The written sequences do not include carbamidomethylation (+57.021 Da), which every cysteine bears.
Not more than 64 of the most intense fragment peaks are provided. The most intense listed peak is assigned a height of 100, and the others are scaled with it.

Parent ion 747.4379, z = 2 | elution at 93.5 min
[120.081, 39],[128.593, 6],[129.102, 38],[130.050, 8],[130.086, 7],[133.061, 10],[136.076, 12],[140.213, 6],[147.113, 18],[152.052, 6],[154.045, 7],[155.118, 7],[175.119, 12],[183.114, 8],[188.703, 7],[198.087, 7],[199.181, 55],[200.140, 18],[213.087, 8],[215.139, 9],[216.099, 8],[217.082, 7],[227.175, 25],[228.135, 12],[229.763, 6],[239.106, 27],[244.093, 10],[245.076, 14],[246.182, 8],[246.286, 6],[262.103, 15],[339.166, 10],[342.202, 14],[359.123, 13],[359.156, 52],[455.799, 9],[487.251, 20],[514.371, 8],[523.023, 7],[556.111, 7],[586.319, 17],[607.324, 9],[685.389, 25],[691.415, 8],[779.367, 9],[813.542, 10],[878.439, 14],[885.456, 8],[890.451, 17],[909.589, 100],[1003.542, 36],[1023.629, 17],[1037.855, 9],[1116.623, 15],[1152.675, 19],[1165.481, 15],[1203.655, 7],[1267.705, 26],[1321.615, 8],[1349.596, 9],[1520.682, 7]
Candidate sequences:
1) LIDENPGLQLIIR: near certain, 99%
PTMs: none
Calculated monoisotopic mass: 1492.8613 Da
Precursor mass error: -0.1 ppm
Share of listed intensity explained: 30%
Cleavages seen: 6 of 12
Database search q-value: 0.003
Source protein: DNA-dependent protein kinase catalytic subunit (PRKDC, P78527)
Position in protein: 2510-2522
Neutral mass: 1492.861 Da
Assigned peaks:
[120.081, 39] [?],[128.593, 6] [?],[129.102, 38] [?],[130.050, 8] [?],[130.086, 7] [?],[133.061, 10] [?],[136.076, 12] [?],[140.213, 6] [?],[147.113, 18] [?],[152.052, 6] [?],[154.045, 7] [?],[155.118, 7] [?],[175.119, 12] [y1],[183.114, 8] [?],[188.703, 7] [?],[198.087, 7] [?],[199.181, 55] [a2],[200.140, 18] [?],[213.087, 8] [?],[215.139, 9] [?],[216.099, 8] [?],[217.082, 7] [?],[227.175, 25] [b2],[228.135, 12] [?],[229.763, 6] [?],[239.106, 27] [?],[244.093, 10] [?],[245.076, 14] [?],[246.182, 8] [?],[246.286, 6] [?],[262.103, 15] [?],[339.166, 10] [?],[342.202, 14] [b3],[359.123, 13] [internal DEN],[359.156, 52] [?],[455.799, 9] [?],[487.251, 20] [?],[514.371, 8] [y4],[523.023, 7] [?],[556.111, 7] [?],[586.319, 17] [?],[607.324, 9] [?],[685.389, 25] [?],[691.415, 8] [?],[779.367, 9] [?],[813.542, 10] [?],[878.439, 14] [?],[885.456, 8] [?],[890.451, 17] [?],[909.589, 100] [y8],[1003.542, 36] [?],[1023.629, 17] [y9],[1037.855, 9] [?],[1116.623, 15] [?],[1152.675, 19] [y10],[1165.481, 15] [?],[1203.655, 7] [?],[1267.705, 26] [y11],[1321.615, 8] [?],[1349.596, 9] [?],[1520.682, 7] [?]

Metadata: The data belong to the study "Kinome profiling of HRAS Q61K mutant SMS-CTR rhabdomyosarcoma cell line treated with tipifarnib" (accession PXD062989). The material is from Homo sapiens. Digested with trypsin. The spectra come from Q Exactive HF, and fragmentation was by HCD.